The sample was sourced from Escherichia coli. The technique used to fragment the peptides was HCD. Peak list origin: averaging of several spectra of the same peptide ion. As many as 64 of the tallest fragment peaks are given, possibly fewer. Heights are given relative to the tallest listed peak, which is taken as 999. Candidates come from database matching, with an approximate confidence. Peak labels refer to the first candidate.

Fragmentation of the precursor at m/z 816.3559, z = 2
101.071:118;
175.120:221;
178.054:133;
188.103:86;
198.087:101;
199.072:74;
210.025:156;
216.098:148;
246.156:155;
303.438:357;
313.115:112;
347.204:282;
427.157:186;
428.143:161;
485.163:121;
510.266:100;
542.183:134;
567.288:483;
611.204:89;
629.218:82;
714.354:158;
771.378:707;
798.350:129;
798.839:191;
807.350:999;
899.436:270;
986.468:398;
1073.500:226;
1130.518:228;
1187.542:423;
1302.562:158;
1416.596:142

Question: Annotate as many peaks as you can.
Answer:
m/z 807.350: precursor-H2O 2+
m/z 771.378: y7
m/z 567.288: y5
m/z 1187.542: y12
m/z 986.468: y9
m/z 347.204: y3
m/z 899.436: y8
m/z 1130.518: y11
m/z 1073.500: y10
m/z 175.120: y1
m/z 427.157: b4-H2O
m/z 428.143: b4-NH3
m/z 1302.562: y13
m/z 714.354: y6
m/z 246.156: y2
m/z 216.098: b2
m/z 542.183: b6-NH3
m/z 485.163: b5-NH3
m/z 101.071: a1
m/z 313.115: b3-NH3
m/z 198.087: b2-H2O
m/z 510.266: y4
m/z 188.103: a2
m/z 629.218: b7-NH3
m/z 199.072: b2-NH3

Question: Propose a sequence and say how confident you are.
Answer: QSNDGGSSQGFGYTAR (0.99)

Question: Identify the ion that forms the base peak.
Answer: At m/z 807.350 the ion is precursor-H2O 2+, which denotes the whole peptide after loss of water.

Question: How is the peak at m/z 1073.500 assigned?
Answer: The peak at m/z 1073.500 is y10: the last 10 residues (SSQGFGYTAR), charge 1+.

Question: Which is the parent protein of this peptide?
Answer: Cellulose synthase operon protein C (bcsC, P37650), residues 1084 to 1099.

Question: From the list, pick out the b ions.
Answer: b2.